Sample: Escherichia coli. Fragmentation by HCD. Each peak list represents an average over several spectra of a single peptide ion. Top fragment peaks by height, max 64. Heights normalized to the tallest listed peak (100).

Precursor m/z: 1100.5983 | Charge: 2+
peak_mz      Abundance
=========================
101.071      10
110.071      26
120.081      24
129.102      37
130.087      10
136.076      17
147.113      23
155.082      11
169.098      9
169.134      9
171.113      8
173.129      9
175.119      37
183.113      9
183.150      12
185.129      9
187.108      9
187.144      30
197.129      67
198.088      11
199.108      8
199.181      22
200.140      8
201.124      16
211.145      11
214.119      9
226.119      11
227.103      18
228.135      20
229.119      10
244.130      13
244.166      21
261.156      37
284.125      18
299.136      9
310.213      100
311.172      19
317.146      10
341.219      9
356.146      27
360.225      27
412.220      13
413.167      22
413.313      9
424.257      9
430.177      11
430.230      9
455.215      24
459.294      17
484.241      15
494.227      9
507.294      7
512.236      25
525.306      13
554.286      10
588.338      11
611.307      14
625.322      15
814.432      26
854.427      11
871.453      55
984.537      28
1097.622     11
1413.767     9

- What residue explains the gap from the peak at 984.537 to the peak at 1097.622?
  The spacing of 113.085 matches leucine or isoleucine (L/I), whose residue mass is 113.084.

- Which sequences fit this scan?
  ITLINTMTNTILGPEEVVNK
Assignment confidence: 0.99

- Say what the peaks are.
  147.113 → y1
261.156 → y2
360.225 → y3
459.294 → y4
588.338 → y5
814.432 → y7
871.453 → y8
984.537 → y9
1097.622 → y10
1413.767 → y13
129.102 → y1-18
130.087 → y1-17
244.130 → y2-17
854.427 → y8-17
197.129 → b2-18
310.213 → b3-18
187.144 → a2
155.082 → int. GP
171.113 → int. LG
199.108 → int. PE-28
200.140 → int. IN-28
201.124 → int. EV-28
214.119 → int. VN
227.103 → int. PE
228.135 → int. IN
229.119 → int. EV
284.125 → int. GPE
299.136 → int. TNT-18
317.146 → int. TNT
341.219 → int. LIN
356.146 → int. PEE
413.167 → int. GPEE
430.230 → int. TNTI
455.215 → int. PEEV
554.286 → int. PEEVV

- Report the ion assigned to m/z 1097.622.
  Ion: y10. m/z: 1097.622. Corresponds to the last 10 residues (ILGPEEVVNK), charge 1+.

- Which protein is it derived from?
  DNA polymerase I (polA, P00582), residues 149 to 168.

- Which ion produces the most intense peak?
  m/z 310.213 is b3-18: the first 3 residues (ITL), charge 1+ after loss of water.